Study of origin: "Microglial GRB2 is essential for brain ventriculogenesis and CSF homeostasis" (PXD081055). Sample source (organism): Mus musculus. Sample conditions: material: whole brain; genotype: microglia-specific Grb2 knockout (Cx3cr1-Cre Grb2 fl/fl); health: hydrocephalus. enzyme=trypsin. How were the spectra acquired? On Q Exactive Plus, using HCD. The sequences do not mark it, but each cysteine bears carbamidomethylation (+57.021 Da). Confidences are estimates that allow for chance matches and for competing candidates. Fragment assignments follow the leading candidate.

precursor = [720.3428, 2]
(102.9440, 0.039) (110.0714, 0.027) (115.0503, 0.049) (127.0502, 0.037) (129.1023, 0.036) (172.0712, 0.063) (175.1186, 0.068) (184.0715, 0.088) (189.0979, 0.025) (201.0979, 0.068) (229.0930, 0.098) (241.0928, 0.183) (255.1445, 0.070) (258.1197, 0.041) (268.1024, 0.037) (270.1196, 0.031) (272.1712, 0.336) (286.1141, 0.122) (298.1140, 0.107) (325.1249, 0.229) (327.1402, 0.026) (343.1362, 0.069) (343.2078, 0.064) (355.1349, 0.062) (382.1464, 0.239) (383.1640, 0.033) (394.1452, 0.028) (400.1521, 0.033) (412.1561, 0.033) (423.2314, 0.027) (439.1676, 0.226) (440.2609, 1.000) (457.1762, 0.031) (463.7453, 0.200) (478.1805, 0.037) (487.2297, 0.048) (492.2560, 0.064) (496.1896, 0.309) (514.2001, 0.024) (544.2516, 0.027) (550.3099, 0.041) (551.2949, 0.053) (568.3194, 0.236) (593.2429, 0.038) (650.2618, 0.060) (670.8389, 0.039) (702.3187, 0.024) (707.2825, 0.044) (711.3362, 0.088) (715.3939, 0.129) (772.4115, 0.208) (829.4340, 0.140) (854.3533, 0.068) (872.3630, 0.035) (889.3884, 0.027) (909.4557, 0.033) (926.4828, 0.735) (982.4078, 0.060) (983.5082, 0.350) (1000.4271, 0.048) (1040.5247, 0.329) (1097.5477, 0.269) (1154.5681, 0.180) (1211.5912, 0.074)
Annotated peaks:
ion	m/z
y(1) +R	175.12
y(2) +P	272.17
y(3) +A	343.21
y(4) +P	440.26
y(5) +Q	568.32
y(6) +F	715.39
y(7) +G	772.41
y(8) +G	829.43
y(9) +P	926.48
y(9) 2+	463.75
y(10) +G	983.51
y(10) 2+	492.26
y(11) +G	1040.52
y(12) +G	1097.55
y(13) +G	1154.57
y(14) +G	1211.59
b(2) +GG	115.05
b(3) +G	172.07
b(4) +G	229.09
b(5) +G	286.11
b(6) +G	343.14
b(8) +GG	457.18
b(9) +G	514.20
b(13)	872.36
b(14) +Q	1000.43
y(2)-NH3	255.14
y(4)-NH3	423.23
y(5)-NH3	551.29
y(9)-NH3	909.46
b(5)-H2O	268.10
b(6)-H2O	325.12
b(7)-H2O	382.15
b(8)-H2O	439.17
b(9)-H2O	496.19
b(10)-H2O	593.24
b(11)-H2O	650.26
b(12)-H2O	707.28
b(13)-H2O	854.35
b(14)-H2O	982.41
a(4)	201.10
a(5)	258.12
p-H2O 2+	711.34
int(PGGFQ)	487.23
Peptide candidates:
* GGGGGGGGGPGGFQPAPR	99%
Monoisotopic mass: 1438.6702 Da
Explained intensity: 87%
Cleavages seen: 16 of 17
From protein: Transcriptional regulator protein Pur-beta (Purb, O35295)
Protein positions: 11-28
Precursor neutral mass: 1438.671 Da
Residues the ladder does not order: none